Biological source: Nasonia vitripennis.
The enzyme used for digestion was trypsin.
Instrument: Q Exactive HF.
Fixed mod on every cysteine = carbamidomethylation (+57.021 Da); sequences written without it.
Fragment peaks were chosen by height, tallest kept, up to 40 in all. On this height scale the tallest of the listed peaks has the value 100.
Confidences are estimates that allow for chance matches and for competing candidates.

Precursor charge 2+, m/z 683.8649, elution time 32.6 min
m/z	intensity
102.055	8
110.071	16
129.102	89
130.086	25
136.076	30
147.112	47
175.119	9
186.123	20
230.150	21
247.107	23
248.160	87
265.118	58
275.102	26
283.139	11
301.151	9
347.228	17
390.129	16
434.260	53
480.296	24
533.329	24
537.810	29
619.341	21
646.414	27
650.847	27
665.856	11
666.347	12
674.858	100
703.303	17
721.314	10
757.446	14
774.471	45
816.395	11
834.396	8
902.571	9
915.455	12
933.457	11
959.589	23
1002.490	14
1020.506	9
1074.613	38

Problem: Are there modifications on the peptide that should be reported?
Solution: No, none to report.

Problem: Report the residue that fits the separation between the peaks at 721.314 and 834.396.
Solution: The residue mass of leucine or isoleucine (L/I) is 113.084, which matches the gap of 113.082.

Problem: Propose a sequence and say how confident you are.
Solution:
  EYDGKQLVSVTK [near certain, 99%]

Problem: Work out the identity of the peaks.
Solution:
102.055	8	a(1)
110.071	16	unknown
129.102	89	y(1)-18
130.086	25	y(1)-17
136.076	30	immonium Y
147.112	47	y(1)
175.119	9	unknown
186.123	20	internal GK
230.150	21	y(2)-18
247.107	23	unknown
248.160	87	y(2)
265.118	58	a(2)
275.102	26	b(2)-18
283.139	11	unknown
301.151	9	internal DGK
347.228	17	y(3)
390.129	16	b(3)-18
434.260	53	y(4)
480.296	24	y(9)^2
533.329	24	y(5)
537.810	29	y(10)^2
619.341	21	y(11)^2
646.414	27	y(6)
650.847	27	unknown
665.856	11	unknown
666.347	12	unknown
674.858	100	precursor-18^2
703.303	17	b(6)-18
721.314	10	b(6)
757.446	14	y(7)-17
774.471	45	y(7)
816.395	11	unknown
834.396	8	b(7)
902.571	9	y(8)
915.455	12	b(8)-18
933.457	11	b(8)
959.589	23	y(9)
1002.490	14	b(9)-18
1020.506	9	b(9)
1074.613	38	y(10)

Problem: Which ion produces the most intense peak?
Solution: m/z 674.858 corresponds to precursor-18^2, i.e. the whole peptide after loss of water.

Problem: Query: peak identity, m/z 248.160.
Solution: The identity of the m/z 248.160 peak is y(2): the last 2 residues (TK), charge 1+.

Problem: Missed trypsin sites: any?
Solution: Yes, 1; the enzyme did not cut after K5.

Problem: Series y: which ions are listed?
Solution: y1, y2, y3, y4, y5, y6, y7, y8, y9, y10 and y11.